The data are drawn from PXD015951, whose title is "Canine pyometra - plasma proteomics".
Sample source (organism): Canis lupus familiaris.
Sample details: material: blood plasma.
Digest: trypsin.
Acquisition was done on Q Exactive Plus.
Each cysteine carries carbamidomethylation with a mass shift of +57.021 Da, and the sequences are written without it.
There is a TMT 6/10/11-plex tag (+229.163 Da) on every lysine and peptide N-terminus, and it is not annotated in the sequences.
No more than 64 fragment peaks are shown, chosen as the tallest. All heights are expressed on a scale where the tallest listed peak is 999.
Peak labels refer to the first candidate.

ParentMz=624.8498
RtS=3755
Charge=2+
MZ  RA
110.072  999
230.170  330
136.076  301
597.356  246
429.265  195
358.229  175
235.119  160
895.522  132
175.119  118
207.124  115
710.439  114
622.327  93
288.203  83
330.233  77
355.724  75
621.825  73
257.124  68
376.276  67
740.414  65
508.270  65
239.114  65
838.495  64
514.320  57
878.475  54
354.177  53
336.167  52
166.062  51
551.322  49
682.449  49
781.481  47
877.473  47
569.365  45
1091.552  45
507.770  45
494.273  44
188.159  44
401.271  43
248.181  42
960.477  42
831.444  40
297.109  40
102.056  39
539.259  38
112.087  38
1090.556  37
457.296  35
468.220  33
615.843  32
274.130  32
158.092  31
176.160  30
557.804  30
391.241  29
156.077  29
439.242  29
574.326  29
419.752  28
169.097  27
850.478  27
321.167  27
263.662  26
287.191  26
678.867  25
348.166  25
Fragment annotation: 102.056 -> y1-H2O, 110.072 -> immonium H, 169.097 -> internal AP, 207.124 -> internal PH-CO, 230.170 -> cleaved tag, 235.119 -> internal PH, 239.114 -> y2-H2O, 257.124 -> y2, 287.191 -> b1, 330.233 -> a2, 336.167 -> y3-H2O, 354.177 -> y3, 358.229 -> b2, 401.271 -> a3, 429.265 -> b3, 468.220 -> y5, 539.259 -> y6, 569.365 -> a5, 597.356 -> b5, 615.843 -> prec-H2O++, 682.449 -> a6, 710.439 -> b6, 781.481 -> b7, 838.495 -> b8, 895.522 -> b9
Ranking:
1. GAAPALAGGPHT | confident, 99%
Chemical formula: C52[13C]4H90N15[15N]O16
Calculated mass: 1247.6825 Da
Intensity explained: 61%
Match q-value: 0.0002
Observed mass: 1247.685 Da